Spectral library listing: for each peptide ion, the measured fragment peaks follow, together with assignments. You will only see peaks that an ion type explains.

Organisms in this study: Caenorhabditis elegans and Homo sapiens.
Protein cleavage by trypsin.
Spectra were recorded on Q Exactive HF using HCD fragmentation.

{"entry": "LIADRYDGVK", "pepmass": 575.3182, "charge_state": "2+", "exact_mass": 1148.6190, "mz": [84.08, 86.10, 129.10, 130.09, 136.08, 147.11, 199.18, 227.18, 246.18, 303.20, 462.23, 518.78, 737.40, 847.43, 852.41, 904.45, 923.46, 975.52, 1003.52], "i": [333, 1000, 495, 535, 144, 725, 733, 175, 64, 237, 45, 106, 59, 266, 70, 224, 456, 250, 156], "ann": ["immonium K-NH3", "immonium L/I", "y1-H2O", "y1-NH3", "immonium Y", "y1", "a2", "b2", "y2", "y3", "y8^2", "y9^2", "y6", "b7", "y7", "b8", "y8", "a9", "b9"]}
Est. probability: 0.99

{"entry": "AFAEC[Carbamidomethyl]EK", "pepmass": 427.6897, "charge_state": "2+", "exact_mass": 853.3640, "mz": [84.04, 84.08, 102.06, 120.08, 129.10, 130.09, 133.04, 147.11, 173.09, 191.12, 201.09, 219.11, 258.14, 276.15, 290.08, 361.12, 436.19, 565.23, 636.27], "i": [58, 181, 79, 1000, 281, 126, 93, 298, 108, 753, 80, 205, 75, 58, 84, 76, 194, 104, 353], "ann": ["immonium E-H2O", "immonium K-NH3", "immonium E", "immonium F", "y1-H2O", "y1-NH3", "immonium C(cam)", "y1", "internal AE-CO", "a2", "internal AE", "b2", "y2-H2O", "y2", "internal EC[Carbamidomethyl]", "internal AEC[Carbamidomethyl]", "y3", "y4", "y5"]}
Est. probability: 0.99

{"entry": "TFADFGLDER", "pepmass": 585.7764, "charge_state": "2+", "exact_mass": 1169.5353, "mz": [84.05, 86.10, 102.06, 120.08, 175.12, 221.13, 249.12, 286.14, 304.16, 589.30, 736.36, 851.39, 922.43], "i": [55, 742, 47, 494, 179, 1000, 238, 57, 327, 130, 220, 113, 305], "ann": ["immonium E-H2O", "immonium L/I", "immonium E", "immonium F", "y1", "a2", "b2", "internal GLD", "y2", "y5", "y6", "y7", "y8"]}
Est. probability: 0.99

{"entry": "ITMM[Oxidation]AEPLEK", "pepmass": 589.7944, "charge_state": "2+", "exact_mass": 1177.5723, "mz": [84.05, 84.08, 86.10, 102.06, 104.05, 129.10, 130.09, 147.11, 187.14, 197.13, 215.14, 243.13, 258.14, 276.16, 340.19, 486.29, 686.37, 769.41, 833.41, 900.45, 964.46, 1001.50], "i": [115, 191, 1000, 167, 197, 478, 141, 253, 337, 239, 425, 99, 116, 115, 115, 532, 188, 143, 150, 101, 73, 79], "ann": ["immonium E-H2O", "immonium K-NH3", "immonium L/I", "immonium E", "immonium M", "y1-H2O", "y1-NH3", "y1", "a2", "b2-H2O", "b2", "internal LE", "y2-H2O", "y2", "internal EPL", "y4", "y6", "y7-CH4SO", "y7", "y8-CH4SO", "y8", "y9-CH4SO"]}
Est. probability: 0.98

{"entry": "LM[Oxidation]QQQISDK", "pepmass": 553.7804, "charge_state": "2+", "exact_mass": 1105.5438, "mz": [84.05, 84.08, 86.10, 101.07, 129.10, 130.09, 147.11, 197.13, 244.13, 261.13, 262.14, 349.17, 462.26, 521.78, 573.29, 590.31, 829.41, 846.43], "i": [132, 372, 1000, 186, 658, 343, 649, 259, 122, 146, 199, 379, 129, 135, 90, 89, 221, 180], "ann": ["immonium Q-NH3", "immonium K-NH3", "immonium L/I", "immonium Q", "y1-H2O", "y1-NH3", "y1", "b2-CH4SO", "y2-H2O", "b2", "y2", "y3", "y4", "prec-CH4SO^2", "y5-NH3", "y5", "y7-NH3", "y7"]}
Est. probability: 0.99